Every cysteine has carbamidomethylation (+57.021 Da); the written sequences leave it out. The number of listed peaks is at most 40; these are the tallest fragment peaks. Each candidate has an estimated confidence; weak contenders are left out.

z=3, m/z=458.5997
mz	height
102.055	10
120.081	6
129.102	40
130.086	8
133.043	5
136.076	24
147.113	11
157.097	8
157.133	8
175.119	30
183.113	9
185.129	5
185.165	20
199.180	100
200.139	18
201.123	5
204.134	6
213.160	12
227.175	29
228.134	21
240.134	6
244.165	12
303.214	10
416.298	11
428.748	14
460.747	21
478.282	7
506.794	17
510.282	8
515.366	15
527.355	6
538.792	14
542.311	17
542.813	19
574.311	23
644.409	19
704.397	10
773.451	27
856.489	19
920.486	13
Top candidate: LLAGVM(+15.99)EQ(+0.98)VIKR [0.99]
Chemical formula: C60H108N16O18S
Calculated mass: 1372.7748 Da
Intensity explained: 84%
Protein match: Glutamate dehydrogenase (Cthe_0374, A3DCD3)
Organism: Acetivibrio thermocellus
Residues the ladder does not order: none
Fragment matches: Imm-E = 102.055 | internal-GV-CO = 129.102 | internal-GV = 157.097 | internal-LA-CO = 157.133 | y1 = 175.119 | internal-LA = 185.129 | internal-VI-CO = 185.165 | a2 = 199.180 | y3-NH3^2 = 200.139 | internal-VI = 213.160 | b2 = 227.175 | internal-AGV = 228.134 | y2 = 303.214 | y3 = 416.298 | y7-CH4SO^2 = 428.748 | y7^2 = 460.747 | y8-CH4SO^2 = 478.282 | y9-CH4SO^2 = 506.794 | y8^2 = 510.282 | y4 = 515.366 | y9^2 = 538.792 | y10-CH4SO^2 = 542.311 | y10-CH4SO^2 M+1 = 542.813 | y10^2 = 574.311 | y5 = 644.409 | y6 = 773.451 | y7-CH4SO = 856.489 | y7 = 920.486

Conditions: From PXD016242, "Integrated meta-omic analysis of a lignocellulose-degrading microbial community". Enzyme used for proteolysis: trypsin. Spectra were recorded on Q Exactive using HCD fragmentation.